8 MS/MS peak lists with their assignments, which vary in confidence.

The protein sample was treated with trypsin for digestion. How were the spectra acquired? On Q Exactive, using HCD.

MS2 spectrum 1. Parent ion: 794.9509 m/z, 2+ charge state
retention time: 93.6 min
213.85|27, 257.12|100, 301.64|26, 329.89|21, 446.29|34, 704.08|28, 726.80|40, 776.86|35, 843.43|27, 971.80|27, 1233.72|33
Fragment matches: 257.12 -> b3, 446.29 -> y4, 1233.72 -> y11
Matches:
1. AGQVIAVDFIESVIK - possible, 60%
2. another sequence or form - possible, 40%

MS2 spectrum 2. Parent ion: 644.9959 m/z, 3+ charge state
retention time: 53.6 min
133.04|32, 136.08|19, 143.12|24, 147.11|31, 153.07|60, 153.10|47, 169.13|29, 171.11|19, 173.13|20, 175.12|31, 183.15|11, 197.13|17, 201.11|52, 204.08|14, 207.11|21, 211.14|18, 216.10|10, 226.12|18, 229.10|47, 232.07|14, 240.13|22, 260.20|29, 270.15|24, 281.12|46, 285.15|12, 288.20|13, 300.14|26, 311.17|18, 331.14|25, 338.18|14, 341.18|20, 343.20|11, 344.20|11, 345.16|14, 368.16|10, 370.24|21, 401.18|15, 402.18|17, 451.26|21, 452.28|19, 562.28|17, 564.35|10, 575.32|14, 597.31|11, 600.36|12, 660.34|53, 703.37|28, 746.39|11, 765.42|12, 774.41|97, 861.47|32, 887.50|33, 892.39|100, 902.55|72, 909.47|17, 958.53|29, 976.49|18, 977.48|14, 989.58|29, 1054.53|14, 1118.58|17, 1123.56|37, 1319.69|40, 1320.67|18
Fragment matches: 147.11 -> y1, 260.20 -> y2, 311.17 -> b4, 562.28 -> y10²⁺, 660.34 -> y12²⁺, 746.39 -> y14²⁺, 861.47 -> y8, 976.49 -> y9, 1123.56 -> y10, 1319.69 -> y12
Matches:
1. GGVPMATPVFDGAKESEIK - probable, 90%
Mods: none
Elemental formula: C85H137N21O28S
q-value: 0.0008

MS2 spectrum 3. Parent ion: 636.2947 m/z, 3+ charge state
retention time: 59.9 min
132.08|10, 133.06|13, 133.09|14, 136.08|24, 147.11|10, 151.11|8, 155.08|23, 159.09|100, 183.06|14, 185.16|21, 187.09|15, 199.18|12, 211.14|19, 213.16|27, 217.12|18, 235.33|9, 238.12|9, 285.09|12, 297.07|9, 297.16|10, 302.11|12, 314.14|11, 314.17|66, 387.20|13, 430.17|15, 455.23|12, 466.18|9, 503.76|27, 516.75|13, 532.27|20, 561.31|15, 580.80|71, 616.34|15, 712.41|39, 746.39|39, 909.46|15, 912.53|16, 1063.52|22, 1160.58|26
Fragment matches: 136.08 -> imm Y, 147.11 -> y1, 155.08 -> int PG, 159.09 -> imm W, 302.11 -> int WD, 430.17 -> b4, 455.23 -> y9²⁺, 503.76 -> y10²⁺, 532.27 -> y11²⁺, 561.31 -> y6, 580.80 -> y12²⁺, 746.39 -> y8, 909.46 -> y9, 1063.52 -> y11, 1160.58 -> y12
Matches:
1. AGWDMWPGPYGQGGGSRK - probable, 90%
Mods: none
Elemental formula: C85H119N25O24S
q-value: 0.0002

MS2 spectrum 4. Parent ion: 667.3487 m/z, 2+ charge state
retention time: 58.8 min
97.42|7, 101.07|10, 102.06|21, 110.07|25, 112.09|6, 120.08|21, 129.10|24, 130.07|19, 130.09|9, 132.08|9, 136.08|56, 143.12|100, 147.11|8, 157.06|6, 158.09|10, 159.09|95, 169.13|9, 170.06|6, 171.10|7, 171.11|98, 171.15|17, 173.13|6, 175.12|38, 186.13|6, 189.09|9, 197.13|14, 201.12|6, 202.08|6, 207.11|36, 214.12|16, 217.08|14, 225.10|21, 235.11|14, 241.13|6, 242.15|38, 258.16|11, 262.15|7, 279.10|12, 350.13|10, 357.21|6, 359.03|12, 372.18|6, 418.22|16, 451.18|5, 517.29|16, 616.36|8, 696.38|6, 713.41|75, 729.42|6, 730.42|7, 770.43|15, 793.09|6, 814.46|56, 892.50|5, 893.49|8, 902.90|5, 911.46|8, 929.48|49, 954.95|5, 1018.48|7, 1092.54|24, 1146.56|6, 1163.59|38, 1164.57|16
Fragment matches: 112.09 -> imm R-NH3, 136.08 -> imm Y, 143.12 -> a2, 158.09 -> y1-NH3, 159.09 -> imm W, 169.13 -> int PV-CO, 171.11 -> b2, 175.12 -> y1, 189.09 -> int DT-CO, 197.13 -> int PV, 207.11 -> int AY-CO, 217.08 -> int DT, 235.11 -> int AY, 242.15 -> b3, 279.10 -> int YD, 350.13 -> int AYD, 357.21 -> y6²⁺, 418.22 -> y3, 451.18 -> int AYDT, 517.29 -> y4, 616.36 -> y5, 696.38 -> y6-NH3, 713.41 -> y6, 814.46 -> y7, 929.48 -> y8, 1092.54 -> y9, 1146.56 -> y10-NH3, 1163.59 -> y10
Matches:
1. AVAYDTPVVGWR - confident, 99%
Mods: none
Elemental formula: C62H92N16O17
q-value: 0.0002

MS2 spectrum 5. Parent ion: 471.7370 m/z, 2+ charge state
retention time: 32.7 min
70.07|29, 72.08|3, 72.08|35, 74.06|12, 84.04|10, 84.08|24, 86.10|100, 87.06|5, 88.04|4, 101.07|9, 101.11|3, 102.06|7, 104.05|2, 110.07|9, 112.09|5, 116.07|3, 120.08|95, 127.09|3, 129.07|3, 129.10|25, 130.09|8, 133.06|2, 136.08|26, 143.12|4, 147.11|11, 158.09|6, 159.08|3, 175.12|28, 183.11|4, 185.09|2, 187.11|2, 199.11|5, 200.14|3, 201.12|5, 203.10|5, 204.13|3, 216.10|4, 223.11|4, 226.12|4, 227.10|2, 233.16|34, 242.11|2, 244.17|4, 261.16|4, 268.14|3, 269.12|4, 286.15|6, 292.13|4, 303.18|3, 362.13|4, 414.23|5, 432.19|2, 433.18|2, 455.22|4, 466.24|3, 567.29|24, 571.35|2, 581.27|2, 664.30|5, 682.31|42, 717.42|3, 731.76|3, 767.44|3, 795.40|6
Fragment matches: 74.06 -> imm T, 84.04 -> imm Q-NH3, 86.10 -> imm L/I, 88.04 -> imm D, 101.07 -> imm Q, 112.09 -> imm R-NH3, 120.08 -> imm F, 136.08 -> imm Y, 158.09 -> y1-NH3, 175.12 -> y1, 233.16 -> a2, 261.16 -> b2, 286.15 -> y2-NH3, 292.13 -> int YQ, 303.18 -> y2, 466.24 -> y3, 567.29 -> y4, 664.30 -> y5-H2O, 682.31 -> y5, 795.40 -> y6
Matches:
1. FIDTYQR - confident, 99%
Mods: none
Elemental formula: C43H63N11O13
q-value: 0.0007

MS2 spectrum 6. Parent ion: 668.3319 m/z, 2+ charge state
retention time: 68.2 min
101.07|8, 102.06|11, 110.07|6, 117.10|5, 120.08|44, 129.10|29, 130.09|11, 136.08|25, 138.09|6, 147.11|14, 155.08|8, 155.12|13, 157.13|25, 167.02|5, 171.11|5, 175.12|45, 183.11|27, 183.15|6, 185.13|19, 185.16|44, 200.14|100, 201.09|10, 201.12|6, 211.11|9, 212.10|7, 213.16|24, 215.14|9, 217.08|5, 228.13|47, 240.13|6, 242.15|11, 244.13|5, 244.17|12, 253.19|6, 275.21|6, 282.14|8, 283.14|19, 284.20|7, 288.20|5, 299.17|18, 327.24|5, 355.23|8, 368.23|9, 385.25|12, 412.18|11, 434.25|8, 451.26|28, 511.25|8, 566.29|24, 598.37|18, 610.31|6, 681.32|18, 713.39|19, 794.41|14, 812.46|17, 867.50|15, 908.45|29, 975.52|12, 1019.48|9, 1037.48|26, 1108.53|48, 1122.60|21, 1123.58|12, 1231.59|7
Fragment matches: 102.06 -> imm E, 136.08 -> imm Y, 157.13 -> int LA-CO, 175.12 -> y1, 185.13 -> int LA, 200.14 -> a2, 201.09 -> int AE, 211.11 -> b2-NH3, 228.13 -> b2, 282.14 -> b3-NH3, 288.20 -> y2, 299.17 -> b3, 451.26 -> y3, 566.29 -> y4, 681.32 -> y5, 794.41 -> y6, 908.45 -> y7, 1019.48 -> y8-H2O, 1037.48 -> y8, 1108.53 -> y9
Matches:
1. NLAENLDDYLR - confident, 99%
Mods: none
Elemental formula: C57H90N16O21
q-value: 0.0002

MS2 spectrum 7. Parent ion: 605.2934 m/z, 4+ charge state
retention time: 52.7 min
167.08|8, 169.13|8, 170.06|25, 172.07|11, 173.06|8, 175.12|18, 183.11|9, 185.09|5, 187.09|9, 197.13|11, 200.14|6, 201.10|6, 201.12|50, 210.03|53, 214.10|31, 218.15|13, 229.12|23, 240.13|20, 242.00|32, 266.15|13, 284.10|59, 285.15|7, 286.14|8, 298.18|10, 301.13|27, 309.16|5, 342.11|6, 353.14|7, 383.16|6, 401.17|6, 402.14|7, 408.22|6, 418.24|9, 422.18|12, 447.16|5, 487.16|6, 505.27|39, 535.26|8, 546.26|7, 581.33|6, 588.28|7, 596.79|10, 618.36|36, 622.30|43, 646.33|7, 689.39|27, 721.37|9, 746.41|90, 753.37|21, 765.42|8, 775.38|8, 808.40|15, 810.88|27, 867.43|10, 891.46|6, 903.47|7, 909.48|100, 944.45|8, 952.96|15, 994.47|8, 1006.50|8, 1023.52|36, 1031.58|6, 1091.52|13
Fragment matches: 173.06 -> b2, 200.14 -> y2-H2O, 201.12 -> y2-NH3, 218.15 -> y2, 286.14 -> b3, 383.16 -> b4-H2O, 401.17 -> b4, 646.33 -> y6, 753.37 -> y13²⁺, 775.38 -> y7, 810.88 -> y14²⁺, 867.43 -> y15²⁺, 903.47 -> y8, 944.45 -> y17-NH3²⁺, 952.96 -> y17²⁺, 1031.58 -> y9
Matches:
1. GDLDLGNLDSEEEKKEAEEVAK - confident, 99%
Mods: none
Elemental formula: C100H164N26O43
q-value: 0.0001

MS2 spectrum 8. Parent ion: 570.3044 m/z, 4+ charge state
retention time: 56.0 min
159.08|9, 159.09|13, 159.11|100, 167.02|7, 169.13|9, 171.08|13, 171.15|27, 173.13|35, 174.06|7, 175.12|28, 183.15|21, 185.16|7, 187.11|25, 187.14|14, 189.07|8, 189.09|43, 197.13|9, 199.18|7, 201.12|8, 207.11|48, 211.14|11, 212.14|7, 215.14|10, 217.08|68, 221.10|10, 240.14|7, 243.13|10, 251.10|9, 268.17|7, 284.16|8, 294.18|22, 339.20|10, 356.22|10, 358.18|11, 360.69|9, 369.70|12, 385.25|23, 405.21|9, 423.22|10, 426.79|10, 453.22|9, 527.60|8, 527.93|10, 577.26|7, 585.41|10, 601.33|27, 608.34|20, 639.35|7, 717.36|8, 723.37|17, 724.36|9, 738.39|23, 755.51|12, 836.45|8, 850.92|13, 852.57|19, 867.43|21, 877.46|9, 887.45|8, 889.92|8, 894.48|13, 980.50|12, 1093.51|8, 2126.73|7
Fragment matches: 175.12 -> y1, 207.11 -> a2, 360.69 -> y6-H2O²⁺, 369.70 -> y6²⁺, 385.25 -> y3, 601.33 -> y5, 639.35 -> y17³⁺, 738.39 -> y6, 867.43 -> y7, 894.48 -> y16²⁺, 980.50 -> y8
Matches:
1. AYQQGRPVIDVALEHTDLPR - probable, 90%
Mods: none
Elemental formula: C100H160N30O31
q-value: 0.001